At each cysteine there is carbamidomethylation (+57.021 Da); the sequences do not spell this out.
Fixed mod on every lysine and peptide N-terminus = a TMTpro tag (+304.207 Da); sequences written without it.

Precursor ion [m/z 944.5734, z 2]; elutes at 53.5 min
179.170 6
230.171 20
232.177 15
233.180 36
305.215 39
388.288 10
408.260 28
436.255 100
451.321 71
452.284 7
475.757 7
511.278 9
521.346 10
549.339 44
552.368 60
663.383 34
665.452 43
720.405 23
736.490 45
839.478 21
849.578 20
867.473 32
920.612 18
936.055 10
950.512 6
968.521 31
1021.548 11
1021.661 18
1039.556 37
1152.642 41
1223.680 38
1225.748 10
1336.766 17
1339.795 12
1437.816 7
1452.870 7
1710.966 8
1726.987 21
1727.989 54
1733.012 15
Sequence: MINGFTALALTK (90%)
Modified residues: only the fixed ones | Formula: C74[13C]14H148N16[15N]4O22S | Calculated mass: 1887.1149 Da | Precursor mass error: +9.2 ppm | Matched intensity: 80% | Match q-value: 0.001 | Protein: Adenylosuccinate synthetase isozyme 2 (ADSS2, P30520) | Protein positions: 351-362 | Observed mass: 1887.132 Da | Cleavage: one end was not made by the enzyme | Order taken from the database: none
Matched peaks: cleaved tag 305.215, a1 408.260, b1 436.255, y1 451.321, a2 521.346, b2 549.339, y2 552.368, b3 663.383, y3 665.452, b4 720.405, y4 736.490, a5 839.478, y5 849.578, b5 867.473, y6 920.612, parent-NH3++ 936.055, b6-H2O 950.512, b6 968.521, b7-H2O 1021.548, y7 1021.661, b7 1039.556, b8 1152.642, b9 1223.680, y9 1225.748, b10 1336.766, y10 1339.795, b11 1437.816, y11 1452.870

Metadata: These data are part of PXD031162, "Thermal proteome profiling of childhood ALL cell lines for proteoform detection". Taxonomy: Homo sapiens. Sample conditions: material: cells; health: childhood B cell precursor acute lymphoblastic leukemia; extract: soluble protein after heat treatment; fraction: 56. enzyme=trypsin. For these measurements the instrument was Q Exactive HF and fragmentation was done by HCD.